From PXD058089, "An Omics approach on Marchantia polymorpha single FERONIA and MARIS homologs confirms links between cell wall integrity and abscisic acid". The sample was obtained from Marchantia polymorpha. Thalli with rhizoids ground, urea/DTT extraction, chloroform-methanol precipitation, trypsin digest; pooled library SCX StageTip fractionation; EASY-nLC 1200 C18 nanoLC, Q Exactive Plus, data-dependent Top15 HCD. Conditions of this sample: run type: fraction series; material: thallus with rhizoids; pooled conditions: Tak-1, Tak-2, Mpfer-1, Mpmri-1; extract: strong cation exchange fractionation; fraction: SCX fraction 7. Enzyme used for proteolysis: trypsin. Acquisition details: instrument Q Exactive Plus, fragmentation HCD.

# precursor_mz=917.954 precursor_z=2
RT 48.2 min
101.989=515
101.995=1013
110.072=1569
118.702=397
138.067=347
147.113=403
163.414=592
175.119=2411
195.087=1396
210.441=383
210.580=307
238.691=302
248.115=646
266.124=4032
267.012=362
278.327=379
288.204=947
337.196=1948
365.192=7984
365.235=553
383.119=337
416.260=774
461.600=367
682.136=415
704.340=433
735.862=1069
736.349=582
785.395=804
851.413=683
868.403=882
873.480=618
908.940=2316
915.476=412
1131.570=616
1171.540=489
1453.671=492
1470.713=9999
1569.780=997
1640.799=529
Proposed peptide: HGAVPNQSEQELELGAR (confidence 0.90)
Molecular formula: C76H123N25O28 | Explained intensity: 75% | Bond coverage: 6 of 16 | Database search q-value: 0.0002 | Measured neutral mass: 1833.893 Da | Stretches of unproven order: H1-G2, P5-Q7, S8-E13, L14-A16
What each peak is:
* 175.119 = y1+
* 416.260 = y4+
* 1131.570 = y10+
* 1470.713 = y13+
* 735.862 = y13++
* 1569.780 = y14+
* 785.395 = y14++
* 195.087 = b2+
* 266.124 = b3+
* 365.192 = b4+
* 704.340 = b7+
* 248.115 = b3-H2O+
* 337.196 = a4+
* 908.940 = p-H2O++
* 110.072 = imm H